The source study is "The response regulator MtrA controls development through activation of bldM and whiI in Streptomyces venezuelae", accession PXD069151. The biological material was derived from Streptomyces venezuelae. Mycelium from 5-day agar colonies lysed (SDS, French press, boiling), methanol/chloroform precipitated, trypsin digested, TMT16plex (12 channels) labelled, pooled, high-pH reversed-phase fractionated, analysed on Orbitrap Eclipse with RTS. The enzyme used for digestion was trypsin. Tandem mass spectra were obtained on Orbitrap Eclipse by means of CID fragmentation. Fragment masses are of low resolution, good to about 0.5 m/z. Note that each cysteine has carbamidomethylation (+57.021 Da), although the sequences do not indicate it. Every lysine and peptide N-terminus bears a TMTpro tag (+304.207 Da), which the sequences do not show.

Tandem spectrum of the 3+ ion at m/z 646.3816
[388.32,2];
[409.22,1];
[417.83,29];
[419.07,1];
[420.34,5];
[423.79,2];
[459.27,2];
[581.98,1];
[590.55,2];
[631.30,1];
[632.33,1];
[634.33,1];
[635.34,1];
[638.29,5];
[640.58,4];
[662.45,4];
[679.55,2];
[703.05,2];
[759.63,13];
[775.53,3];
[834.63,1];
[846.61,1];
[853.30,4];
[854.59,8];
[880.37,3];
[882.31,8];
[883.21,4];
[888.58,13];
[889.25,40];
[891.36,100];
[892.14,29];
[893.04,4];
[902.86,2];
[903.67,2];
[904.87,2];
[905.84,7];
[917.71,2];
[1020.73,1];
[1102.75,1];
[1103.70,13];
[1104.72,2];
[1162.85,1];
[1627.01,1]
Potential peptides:
1. DLEIAAADNLKR | 99%
Molecular formula: C72[13C]14H147N19[15N]4O26; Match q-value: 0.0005; Order not fixed by the main ion series: A7-D8, N9-K11
Interpreted peaks: 417.83 [y4^2+]; 420.34 [b1]; 423.79 [b5^2+]; 590.55 [y2-17]; 638.29 [y9^2+]; 640.58 [parent-18^3+]; 662.45 [b3]; 703.05 [y10^2+]; 759.63 [y11^2+]; 775.53 [b4]; 834.63 [y4]; 882.31 [b11^2+]; 1020.73 [y6]; 1103.70 [b8]; 1104.72 [b8 M+1]; 1162.85 [y8]